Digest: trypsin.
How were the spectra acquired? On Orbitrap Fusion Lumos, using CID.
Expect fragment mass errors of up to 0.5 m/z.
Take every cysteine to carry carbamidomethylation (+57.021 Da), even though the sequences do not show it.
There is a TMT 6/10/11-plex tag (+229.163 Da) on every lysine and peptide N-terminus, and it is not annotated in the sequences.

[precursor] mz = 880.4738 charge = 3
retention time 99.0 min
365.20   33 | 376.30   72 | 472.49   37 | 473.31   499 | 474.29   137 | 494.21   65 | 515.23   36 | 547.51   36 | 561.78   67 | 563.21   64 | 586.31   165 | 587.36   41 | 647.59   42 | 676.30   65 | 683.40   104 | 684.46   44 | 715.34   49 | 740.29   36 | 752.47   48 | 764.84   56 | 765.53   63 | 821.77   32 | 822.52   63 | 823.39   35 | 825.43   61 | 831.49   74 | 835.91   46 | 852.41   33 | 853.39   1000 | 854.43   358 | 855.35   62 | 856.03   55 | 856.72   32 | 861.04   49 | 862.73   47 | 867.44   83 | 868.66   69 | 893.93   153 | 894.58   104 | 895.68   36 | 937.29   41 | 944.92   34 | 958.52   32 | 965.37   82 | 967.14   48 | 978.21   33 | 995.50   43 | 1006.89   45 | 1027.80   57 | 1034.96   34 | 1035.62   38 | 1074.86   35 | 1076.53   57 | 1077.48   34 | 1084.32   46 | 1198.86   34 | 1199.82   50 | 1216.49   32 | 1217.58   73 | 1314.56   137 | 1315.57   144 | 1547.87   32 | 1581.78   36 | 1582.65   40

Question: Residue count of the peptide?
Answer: It contains 21 residues.

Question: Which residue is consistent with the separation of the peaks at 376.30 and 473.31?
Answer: Observed difference: 97.01. Matching residue: proline (P). Residue mass: 97.05.

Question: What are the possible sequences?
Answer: VDAAPGIPPAVESIQDS(ph)PLPK - very high, 98%

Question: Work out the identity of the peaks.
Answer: 376.30: y1, 473.31: y2, 474.29: y2 13C, 515.23: b3, 586.31: y3 or b4, 683.40: y4 or b5, 740.29: b6, 853.39: b7, 854.43: b7 13C, 867.44: y6-H3PO4, 893.93: y14^2, 965.37: y6, 995.50: y7-H3PO4, 1034.96: b19-H3PO4^2, 1076.53: y7-NH3, 1077.48: y7-NH3 13C, 1217.58: b11